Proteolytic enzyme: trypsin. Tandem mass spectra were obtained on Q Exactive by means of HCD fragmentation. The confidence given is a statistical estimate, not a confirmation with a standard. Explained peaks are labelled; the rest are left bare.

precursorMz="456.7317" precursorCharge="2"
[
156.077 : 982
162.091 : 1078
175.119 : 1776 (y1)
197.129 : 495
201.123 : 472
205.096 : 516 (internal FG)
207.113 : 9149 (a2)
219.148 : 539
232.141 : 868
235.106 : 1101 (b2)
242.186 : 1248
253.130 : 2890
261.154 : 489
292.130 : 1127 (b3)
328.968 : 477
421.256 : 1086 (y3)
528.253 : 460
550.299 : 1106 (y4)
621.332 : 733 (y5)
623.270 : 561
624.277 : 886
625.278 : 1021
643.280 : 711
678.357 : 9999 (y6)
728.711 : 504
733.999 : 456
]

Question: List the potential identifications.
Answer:
#1 SFGAEFVR, probability 99%

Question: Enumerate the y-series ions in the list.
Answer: y1, y3, y4, y5 and y6.

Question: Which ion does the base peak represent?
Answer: Assignment for m/z 678.357: y6, i.e. the last 6 residues (GAEFVR), charge 1+.

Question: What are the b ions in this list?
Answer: b2 and b3.

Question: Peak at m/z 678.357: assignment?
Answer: The identity of the m/z 678.357 peak is y6: the last 6 residues (GAEFVR), charge 1+.